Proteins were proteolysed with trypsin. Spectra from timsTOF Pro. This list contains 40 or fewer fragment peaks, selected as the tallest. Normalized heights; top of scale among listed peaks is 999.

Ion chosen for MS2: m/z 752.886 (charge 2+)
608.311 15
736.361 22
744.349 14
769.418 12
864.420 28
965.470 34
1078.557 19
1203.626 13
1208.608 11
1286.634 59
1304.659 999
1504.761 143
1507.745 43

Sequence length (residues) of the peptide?
The peptide has 13 residues.

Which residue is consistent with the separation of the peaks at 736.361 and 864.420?
It works out to 128.059, which fits glutamine (Q) (residue mass 128.059).

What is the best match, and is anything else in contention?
{"TVPELTQQQFDAK": "firm, 99%"}

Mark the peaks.
608.31 → y5
736.36 → y6
769.42 → b7
864.42 → y7
965.47 → y8
1078.56 → y9
1286.63 → y11-H2O
1304.66 → y11
1504.76 → precursor